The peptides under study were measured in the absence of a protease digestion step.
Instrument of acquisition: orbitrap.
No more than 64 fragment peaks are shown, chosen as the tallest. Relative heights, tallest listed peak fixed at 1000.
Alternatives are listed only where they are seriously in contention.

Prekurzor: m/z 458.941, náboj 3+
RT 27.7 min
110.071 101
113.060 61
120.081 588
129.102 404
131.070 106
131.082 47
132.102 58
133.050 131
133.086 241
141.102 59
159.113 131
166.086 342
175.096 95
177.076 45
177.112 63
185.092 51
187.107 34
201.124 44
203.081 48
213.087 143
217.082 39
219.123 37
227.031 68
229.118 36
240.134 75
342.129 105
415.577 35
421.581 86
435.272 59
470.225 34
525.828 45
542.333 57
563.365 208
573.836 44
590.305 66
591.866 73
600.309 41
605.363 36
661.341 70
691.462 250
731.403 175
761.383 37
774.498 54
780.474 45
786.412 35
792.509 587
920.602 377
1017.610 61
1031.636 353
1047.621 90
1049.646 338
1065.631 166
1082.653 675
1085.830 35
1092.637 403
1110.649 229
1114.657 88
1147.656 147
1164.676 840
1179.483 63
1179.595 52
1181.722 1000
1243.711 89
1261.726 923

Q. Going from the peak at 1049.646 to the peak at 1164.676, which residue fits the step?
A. For a gap of 115.030, the match is aspartate (D), with residue mass 115.027.

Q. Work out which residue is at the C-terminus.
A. F = phenylalanine.

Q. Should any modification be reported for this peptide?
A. No, none.

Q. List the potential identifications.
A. LPDEKTKKRIF
Chance of being right: 0.99
Competing matches: none

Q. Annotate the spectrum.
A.
y10 1261.73
y9 1164.68
F immonium 120.08
y6 792.51
y7 920.60
y8-H2O 1031.64
y1 166.09
y8 1049.65
y5 691.46
y4 563.37
y9-NH3 1147.66
PD internal 213.09
PDE internal 342.13
y10-H2O 1243.71
y3 435.27
y6-H2O 774.50
PD-CO internal 185.09
y9-H2O(2+) 573.84
b10(2+) 605.36
PDEK internal 470.23